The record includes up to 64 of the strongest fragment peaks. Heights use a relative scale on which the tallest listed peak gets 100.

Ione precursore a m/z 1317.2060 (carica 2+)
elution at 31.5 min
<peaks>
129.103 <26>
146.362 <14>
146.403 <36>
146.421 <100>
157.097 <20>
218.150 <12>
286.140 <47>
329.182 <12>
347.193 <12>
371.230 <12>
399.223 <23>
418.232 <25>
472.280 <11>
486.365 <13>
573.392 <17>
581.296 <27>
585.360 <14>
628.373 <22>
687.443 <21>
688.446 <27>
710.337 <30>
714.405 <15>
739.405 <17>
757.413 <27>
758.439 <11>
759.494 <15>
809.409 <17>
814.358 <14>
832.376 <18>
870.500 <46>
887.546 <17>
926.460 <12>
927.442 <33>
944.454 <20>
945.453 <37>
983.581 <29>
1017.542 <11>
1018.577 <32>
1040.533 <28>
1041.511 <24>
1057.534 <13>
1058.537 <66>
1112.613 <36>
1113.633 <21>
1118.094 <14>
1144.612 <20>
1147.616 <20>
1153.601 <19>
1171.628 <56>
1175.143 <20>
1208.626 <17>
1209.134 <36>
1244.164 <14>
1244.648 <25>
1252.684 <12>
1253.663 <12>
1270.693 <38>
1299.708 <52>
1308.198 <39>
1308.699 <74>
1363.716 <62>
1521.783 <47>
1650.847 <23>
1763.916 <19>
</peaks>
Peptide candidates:
- GVEIKTEILEGTPSKEIVEYAEAK, 0.99
PTMs: none
Bonds covered: 16 of 23
Protein match: Universal stress protein (Usp) (MMP0585, Q6LZN9)
Protein's organism: Methanococcus maripaludis
Peaks accounted for:
ion	m/z
a2	129.103
b2	157.097
y2	218.150
b3	286.140
y3-H2O	329.182
y3	347.193
a4	371.230
b4	399.223
y4	418.232
int EIKT	472.280
y5	581.296
b6	628.373
y6	710.337
b7-H2O	739.405
b7	757.413
y7	809.409
b8	870.500
b9	983.581
b10	1112.613
y20 2+	1118.094
b22 2+	1208.626
b22 2+ isotope	1209.134
b23 2+	1244.164
b12-H2O	1252.684
b12-NH3	1253.663
b12	1270.693
parent-H2O 2+	1308.198
parent-NH3 2+	1308.699
y12	1363.716
y14	1521.783
y15	1650.847
y16	1763.916

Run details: Organisms in this study: Nitratidesulfovibrio vulgaris str. Hildenborough and Methanococcus maripaludis S2. Conditions of this sample: treatment: monoculture; material: whole cells; medium: CCMA medium, anaerobic, 37 °C; time: stationary phase. Protease for the digest: trypsin. Mass spectrometer Orbitrap Exploris 480, fragmentation HCD.